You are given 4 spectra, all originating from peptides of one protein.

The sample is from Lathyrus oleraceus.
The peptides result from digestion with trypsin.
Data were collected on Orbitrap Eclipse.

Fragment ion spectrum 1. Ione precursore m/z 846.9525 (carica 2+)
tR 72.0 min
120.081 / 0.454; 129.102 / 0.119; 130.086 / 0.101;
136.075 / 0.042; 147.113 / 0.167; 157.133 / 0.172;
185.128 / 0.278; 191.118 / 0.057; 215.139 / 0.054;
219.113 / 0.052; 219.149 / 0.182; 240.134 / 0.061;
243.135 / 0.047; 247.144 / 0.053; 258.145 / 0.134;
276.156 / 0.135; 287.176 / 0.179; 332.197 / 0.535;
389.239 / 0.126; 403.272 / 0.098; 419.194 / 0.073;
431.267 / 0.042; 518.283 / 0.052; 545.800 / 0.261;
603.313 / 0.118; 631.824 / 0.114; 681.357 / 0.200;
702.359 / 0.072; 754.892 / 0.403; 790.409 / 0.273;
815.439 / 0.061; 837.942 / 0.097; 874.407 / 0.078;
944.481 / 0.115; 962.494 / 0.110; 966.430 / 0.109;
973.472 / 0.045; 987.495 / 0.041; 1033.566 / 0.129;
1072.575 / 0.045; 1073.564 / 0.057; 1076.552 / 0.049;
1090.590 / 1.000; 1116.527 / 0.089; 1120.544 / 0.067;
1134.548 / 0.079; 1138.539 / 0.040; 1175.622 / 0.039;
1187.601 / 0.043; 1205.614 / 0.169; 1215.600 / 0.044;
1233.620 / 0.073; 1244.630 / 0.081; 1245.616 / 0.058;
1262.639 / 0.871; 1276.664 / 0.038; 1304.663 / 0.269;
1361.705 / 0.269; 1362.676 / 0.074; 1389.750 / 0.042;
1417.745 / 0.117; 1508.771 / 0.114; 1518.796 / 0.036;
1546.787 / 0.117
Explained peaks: 120.081 -> imm(F), 129.102 -> y1-18, 130.086 -> y1-17, 136.075 -> imm(Y), 147.113 -> y1, 157.133 -> a2, 185.128 -> b2, 191.118 -> internal AF-28, 215.139 -> internal EL-28, 219.113 -> internal AF, 219.149 -> internal FV-28, 243.135 -> internal EL, 247.144 -> internal FV, 258.145 -> y2-18, 276.156 -> y2, 332.197 -> b3, 389.239 -> y3, 403.272 -> a4, 419.194 -> internal FVGD, 431.267 -> b4, 518.283 -> y4, 545.800 -> y9(2+), 603.313 -> b6, 631.824 -> y11(2+), 681.357 -> y12(2+), 754.892 -> y13(2+), 790.409 -> y14(2+), 837.942 -> parent-18(2+), 1033.566 -> y8, 1072.575 -> y9-18, 1073.564 -> y9-17, 1076.552 -> b10, 1090.590 -> y9, 1175.622 -> b11, 1187.601 -> y10-18, 1205.614 -> y10, 1244.630 -> y11-18, 1245.616 -> y11-17, 1262.639 -> y11, 1276.664 -> a12, 1304.663 -> b12, 1361.705 -> y12, 1389.750 -> a13, 1417.745 -> b13, 1508.771 -> y13, 1518.796 -> a14, 1546.787 -> b14
Best match: IAFVGDGPYRVELEK
Estimated probability: 99%

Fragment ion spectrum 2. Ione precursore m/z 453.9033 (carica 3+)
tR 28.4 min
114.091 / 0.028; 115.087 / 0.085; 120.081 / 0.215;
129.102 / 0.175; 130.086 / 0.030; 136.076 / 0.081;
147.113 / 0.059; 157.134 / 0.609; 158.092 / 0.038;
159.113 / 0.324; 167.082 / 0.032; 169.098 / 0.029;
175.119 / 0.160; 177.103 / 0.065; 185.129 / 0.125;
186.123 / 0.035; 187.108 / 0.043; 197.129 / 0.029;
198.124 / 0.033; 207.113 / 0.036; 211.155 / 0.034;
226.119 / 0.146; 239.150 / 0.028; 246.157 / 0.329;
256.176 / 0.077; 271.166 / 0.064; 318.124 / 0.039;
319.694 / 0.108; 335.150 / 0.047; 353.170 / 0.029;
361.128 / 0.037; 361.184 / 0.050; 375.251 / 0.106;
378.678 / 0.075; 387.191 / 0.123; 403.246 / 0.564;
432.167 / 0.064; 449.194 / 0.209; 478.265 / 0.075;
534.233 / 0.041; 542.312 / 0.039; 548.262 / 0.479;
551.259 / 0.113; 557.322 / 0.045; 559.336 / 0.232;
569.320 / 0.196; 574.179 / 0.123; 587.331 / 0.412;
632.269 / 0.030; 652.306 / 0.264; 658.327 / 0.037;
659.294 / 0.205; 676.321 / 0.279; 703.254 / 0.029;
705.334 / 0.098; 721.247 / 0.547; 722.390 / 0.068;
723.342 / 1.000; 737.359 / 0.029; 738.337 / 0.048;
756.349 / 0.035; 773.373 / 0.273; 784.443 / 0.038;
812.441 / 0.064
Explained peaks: 120.081 -> b2-17(2+), 158.092 -> y1-17, 175.119 -> y1, 198.124 -> internal PQ-28, 226.119 -> internal PQ, 239.150 -> b2-17, 256.176 -> b2, 318.124 -> y2-17, 335.150 -> y2, 375.251 -> a3, 378.678 -> y6-17(2+), 387.191 -> y6(2+), 403.246 -> b3, 432.167 -> y3-17, 449.194 -> y3, 548.262 -> y4, 559.336 -> a5, 569.320 -> b5-18, 587.331 -> b5, 659.294 -> y5-17, 676.321 -> y5, 756.349 -> y6-17, 773.373 -> y6, 784.443 -> a7, 812.441 -> b7
Best match: RVFPSPQVNC(+57.02)R
Estimated probability: 99%

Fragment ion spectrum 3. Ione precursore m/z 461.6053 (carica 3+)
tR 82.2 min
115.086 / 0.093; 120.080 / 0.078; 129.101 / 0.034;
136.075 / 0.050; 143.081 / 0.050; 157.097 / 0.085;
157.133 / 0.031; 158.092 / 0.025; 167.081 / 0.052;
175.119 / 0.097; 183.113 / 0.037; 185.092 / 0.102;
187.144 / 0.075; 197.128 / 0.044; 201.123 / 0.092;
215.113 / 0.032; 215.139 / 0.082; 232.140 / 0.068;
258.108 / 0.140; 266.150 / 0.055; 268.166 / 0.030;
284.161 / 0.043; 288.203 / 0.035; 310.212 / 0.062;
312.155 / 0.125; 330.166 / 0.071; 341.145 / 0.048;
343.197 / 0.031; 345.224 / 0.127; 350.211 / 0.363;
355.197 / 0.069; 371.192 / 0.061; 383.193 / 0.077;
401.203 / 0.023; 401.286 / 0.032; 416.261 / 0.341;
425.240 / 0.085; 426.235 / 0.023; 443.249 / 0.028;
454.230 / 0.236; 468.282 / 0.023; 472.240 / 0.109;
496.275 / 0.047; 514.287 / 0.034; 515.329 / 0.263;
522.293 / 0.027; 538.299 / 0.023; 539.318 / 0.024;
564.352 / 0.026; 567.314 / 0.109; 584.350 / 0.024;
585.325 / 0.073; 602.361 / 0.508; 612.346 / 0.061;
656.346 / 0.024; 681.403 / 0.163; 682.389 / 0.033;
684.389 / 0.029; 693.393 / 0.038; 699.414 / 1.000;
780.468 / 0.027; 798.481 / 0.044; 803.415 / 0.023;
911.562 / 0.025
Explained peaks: 115.086 -> a2, 143.081 -> b2, 157.097 -> internal PS-28, 158.092 -> y1-17, 167.081 -> internal PS-18, 175.119 -> y1, 185.092 -> internal PS, 187.144 -> internal LT-28, 197.128 -> internal VP, 215.113 -> y2-17, 215.139 -> internal LT, 232.140 -> y2, 258.108 -> b3, 266.150 -> internal VPS-18, 284.161 -> internal VPS, 310.212 -> internal LVP, 312.155 -> internal DLT-18, 330.166 -> internal DLT, 343.197 -> a4, 345.224 -> y3, 350.211 -> y7(2+), 355.197 -> internal PSVA, 371.192 -> b4, 401.203 -> internal ADLT, 416.261 -> y4, 443.249 -> internal DLTL, 454.230 -> b5-18, 468.282 -> internal PSVAI, 472.240 -> b5, 515.329 -> y5, 567.314 -> b6-18, 584.350 -> y6-18, 585.325 -> b6, 602.361 -> y6, 612.346 -> y12-17(2+), 681.403 -> y7-18, 682.389 -> y7-17, 684.389 -> b7, 699.414 -> y7, 780.468 -> y8-18, 798.481 -> y8, 911.562 -> y9
Best match: AADLTLVPSVAIGR
Estimated probability: 99%

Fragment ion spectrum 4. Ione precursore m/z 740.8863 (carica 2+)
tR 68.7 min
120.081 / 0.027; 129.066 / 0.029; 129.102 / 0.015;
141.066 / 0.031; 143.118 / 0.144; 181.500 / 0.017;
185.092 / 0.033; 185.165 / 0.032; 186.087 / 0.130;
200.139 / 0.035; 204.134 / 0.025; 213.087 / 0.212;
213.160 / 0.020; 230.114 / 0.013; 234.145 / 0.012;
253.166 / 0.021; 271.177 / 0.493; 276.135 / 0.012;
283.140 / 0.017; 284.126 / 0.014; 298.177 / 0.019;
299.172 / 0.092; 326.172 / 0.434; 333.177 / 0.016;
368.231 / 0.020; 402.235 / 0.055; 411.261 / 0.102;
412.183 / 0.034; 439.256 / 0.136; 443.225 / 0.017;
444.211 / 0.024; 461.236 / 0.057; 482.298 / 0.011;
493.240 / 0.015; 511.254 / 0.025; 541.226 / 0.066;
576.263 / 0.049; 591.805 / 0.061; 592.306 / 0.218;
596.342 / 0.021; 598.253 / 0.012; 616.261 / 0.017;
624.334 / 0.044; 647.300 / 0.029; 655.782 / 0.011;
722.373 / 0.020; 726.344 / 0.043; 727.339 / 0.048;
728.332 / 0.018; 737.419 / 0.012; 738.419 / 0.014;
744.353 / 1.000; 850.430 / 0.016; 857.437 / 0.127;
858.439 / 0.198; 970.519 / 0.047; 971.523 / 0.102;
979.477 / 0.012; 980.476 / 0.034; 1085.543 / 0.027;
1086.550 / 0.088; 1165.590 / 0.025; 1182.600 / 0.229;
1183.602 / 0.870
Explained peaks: 129.066 -> b2, 129.102 -> y1-18, 186.087 -> b3, 204.134 -> y2, 271.177 -> a4, 284.126 -> internal PAD, 299.172 -> b4, 326.172 -> internal IPD, 333.177 -> y3, 412.183 -> internal PADQ, 439.256 -> internal IPDI, 443.225 -> y4-18, 444.211 -> y4-17, 461.236 -> y4, 493.240 -> b6-18, 511.254 -> b6, 541.226 -> internal PADQE, 576.263 -> y5, 591.805 -> y11(2+), 596.342 -> a7, 624.334 -> b7, 647.300 -> y6, 726.344 -> y7-18, 737.419 -> b8, 744.353 -> y7, 857.437 -> y8, 970.519 -> y9, 1085.543 -> y10, 1182.600 -> y11
Best match: AGGIPDIIPADQEGK
Estimated probability: 99%

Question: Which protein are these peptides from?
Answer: Sulfoquinovosyl transferase sqd2 (KIW84_034248, A0A9D4XY39, Pisum sativum).

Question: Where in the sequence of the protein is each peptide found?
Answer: AADLTLVPSVAIGR (250-263), IAFVGDGPYRVELEK (338-352), AGGIPDIIPADQEGK (408-422), RVFPSPQVNCR (501-511).

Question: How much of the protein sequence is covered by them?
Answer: The sequence coverage is 55 of 511 residues, equal to 11%.